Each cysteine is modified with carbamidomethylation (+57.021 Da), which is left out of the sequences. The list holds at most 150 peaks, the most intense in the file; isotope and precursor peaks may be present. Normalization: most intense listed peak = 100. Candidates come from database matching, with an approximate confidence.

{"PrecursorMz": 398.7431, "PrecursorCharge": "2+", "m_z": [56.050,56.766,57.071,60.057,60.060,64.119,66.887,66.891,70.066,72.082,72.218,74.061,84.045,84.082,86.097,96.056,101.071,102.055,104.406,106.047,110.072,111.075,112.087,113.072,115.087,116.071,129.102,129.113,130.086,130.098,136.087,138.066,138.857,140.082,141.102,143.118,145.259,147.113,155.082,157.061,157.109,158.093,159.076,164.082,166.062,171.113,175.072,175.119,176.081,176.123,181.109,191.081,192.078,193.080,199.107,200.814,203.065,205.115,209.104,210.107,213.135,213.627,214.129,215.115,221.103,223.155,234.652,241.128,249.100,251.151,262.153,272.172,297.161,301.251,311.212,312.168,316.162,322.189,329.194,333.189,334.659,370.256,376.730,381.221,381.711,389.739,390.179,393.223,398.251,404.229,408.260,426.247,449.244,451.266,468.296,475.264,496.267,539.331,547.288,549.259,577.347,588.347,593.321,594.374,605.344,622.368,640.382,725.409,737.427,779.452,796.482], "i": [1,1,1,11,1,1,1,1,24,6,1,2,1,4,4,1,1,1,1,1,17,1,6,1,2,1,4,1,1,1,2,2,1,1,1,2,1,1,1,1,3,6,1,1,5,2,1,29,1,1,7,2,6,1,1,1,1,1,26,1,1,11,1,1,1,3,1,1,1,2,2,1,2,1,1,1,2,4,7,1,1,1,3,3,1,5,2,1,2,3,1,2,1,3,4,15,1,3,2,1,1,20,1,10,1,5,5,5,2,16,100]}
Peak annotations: 175.119 is y1, 468.296 is y4, 234.652 is y4(2+), 539.331 is y5, 640.382 is y6, 329.194 is b3, 426.247 is b4, 213.627 is b4(2+), 262.153 is b5(2+), 622.368 is b6, 157.109 is y1-H2O, 158.093 is y1-NH3, 451.266 is y4-NH3, 241.128 is b2-NH3, 312.168 is b3-NH3, 205.115 is b4-NH3(2+), 605.344 is b6-NH3, 129.113 is a1, 398.251 is a4, 594.374 is a6, 389.739 is parent-H2O(2+), 796.482 is parent, 70.066 is Imm-P, 72.082 is Imm-V, 74.061 is Imm-T, 112.087 is Imm-R-NH3, 176.123 is y1 iso1, 214.129 is b4(2+) iso1
Likeliest peptide: RTAPPVR
How sure: 0.98
Mods: none | Calculated monoisotopic mass: 795.4715 Da | Species: Streptomyces rimosus

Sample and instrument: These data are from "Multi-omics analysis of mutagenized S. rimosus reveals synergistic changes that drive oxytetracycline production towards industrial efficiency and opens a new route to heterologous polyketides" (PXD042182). The material is from Streptomyces rimosus subsp. rimosus. Experimental condition: material: cells. The sample was digested using trypsin. What were the spectra measured on? Q Exactive HF. Where isotope peaks gave a fragment's charge, it was converted to its singly charged m/z.